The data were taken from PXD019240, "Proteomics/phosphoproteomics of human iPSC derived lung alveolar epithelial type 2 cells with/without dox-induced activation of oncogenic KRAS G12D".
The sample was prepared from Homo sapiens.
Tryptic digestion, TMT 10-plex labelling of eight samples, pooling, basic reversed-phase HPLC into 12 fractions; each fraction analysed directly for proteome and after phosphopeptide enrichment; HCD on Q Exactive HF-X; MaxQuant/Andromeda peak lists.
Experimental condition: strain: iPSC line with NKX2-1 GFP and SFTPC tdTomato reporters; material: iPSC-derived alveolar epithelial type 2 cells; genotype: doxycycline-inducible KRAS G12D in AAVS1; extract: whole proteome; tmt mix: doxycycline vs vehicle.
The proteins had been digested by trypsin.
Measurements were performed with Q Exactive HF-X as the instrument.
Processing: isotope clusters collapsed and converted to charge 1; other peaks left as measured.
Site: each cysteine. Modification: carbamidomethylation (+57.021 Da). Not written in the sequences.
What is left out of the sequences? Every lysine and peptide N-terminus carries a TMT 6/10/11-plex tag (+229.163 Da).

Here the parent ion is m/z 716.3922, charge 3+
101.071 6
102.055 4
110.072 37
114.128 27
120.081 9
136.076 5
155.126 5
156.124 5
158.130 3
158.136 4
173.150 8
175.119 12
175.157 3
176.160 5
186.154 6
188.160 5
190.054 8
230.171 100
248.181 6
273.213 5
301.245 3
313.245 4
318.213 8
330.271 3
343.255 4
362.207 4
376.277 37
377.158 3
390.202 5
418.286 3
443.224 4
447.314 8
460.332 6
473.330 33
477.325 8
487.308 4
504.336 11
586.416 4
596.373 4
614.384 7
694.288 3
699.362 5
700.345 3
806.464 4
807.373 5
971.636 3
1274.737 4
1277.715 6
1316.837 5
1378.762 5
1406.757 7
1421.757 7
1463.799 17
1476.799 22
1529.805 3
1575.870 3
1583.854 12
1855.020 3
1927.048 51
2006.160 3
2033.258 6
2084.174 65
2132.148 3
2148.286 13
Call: CCSGILKEM(+15.99)FAK
Assignment confidence: 0.90
PTMs: oxidation on M9; Chemical formula: C85[13C]12H162N19[15N]3O25S3; Matched intensity: 29%; Bond coverage: 7 of 11; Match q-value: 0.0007; Source protein: Bromodomain-containing protein 4 (BRD4, O60885); Organism: Homo sapiens; Residues whose order the peaks leave open: C2-G4, L6-K7, M9-F10
Assigned peaks:
376.28  y1
447.31  y2
390.20  b1
694.29  b4
807.37  b5
1277.72  b7
1406.76  b8
806.46  y5-CH4SO
362.21  a1
1378.76  a8
102.06  E immonium
120.08  F immonium
230.17  whole tag